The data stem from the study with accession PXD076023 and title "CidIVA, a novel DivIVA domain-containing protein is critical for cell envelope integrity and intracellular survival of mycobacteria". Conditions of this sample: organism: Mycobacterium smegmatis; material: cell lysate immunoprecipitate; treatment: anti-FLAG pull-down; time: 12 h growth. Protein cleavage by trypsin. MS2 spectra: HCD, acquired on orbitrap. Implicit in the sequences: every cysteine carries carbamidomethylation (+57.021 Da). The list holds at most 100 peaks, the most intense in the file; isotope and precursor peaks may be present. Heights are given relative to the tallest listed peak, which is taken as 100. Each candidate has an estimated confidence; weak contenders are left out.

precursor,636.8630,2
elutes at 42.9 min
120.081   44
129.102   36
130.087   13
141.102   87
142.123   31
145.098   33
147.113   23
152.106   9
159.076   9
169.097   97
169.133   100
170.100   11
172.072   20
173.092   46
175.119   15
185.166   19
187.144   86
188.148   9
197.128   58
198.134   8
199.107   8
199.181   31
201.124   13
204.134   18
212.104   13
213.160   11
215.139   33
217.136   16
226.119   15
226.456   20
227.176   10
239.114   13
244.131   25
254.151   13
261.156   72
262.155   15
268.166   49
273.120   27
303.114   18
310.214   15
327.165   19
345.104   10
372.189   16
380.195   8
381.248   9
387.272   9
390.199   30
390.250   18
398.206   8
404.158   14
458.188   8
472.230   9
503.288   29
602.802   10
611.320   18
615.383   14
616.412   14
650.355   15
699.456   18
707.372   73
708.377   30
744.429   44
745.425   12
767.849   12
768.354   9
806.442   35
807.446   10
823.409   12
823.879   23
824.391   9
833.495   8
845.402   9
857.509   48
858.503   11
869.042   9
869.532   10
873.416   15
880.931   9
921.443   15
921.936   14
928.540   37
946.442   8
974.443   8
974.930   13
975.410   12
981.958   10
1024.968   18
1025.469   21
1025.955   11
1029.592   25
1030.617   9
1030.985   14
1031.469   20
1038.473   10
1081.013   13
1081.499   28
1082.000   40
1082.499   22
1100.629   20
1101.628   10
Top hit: TAATAIELDVLR (near certain, 99%)
Chemical formula: C55H97N15O19 | Monoisotopic mass: 1271.7085 Da | Mass error: +2.3 ppm | Explained intensity: 16% | Cleavages seen: 8 of 11 | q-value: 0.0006
Fragment assignments: y1+ = 175.12, y3+ = 387.27, y5+ = 615.38, y6+ = 744.43, y7+ = 857.51, y8+ = 928.54, y9+ = 1029.59, y10+ = 1100.63, b2+ = 173.09, b3+ = 244.13, b3-H2O+ = 226.12, b4-H2O+ = 327.17, b5-H2O+ = 398.21, a2+ = 145.10, y10+ 13C = 1101.63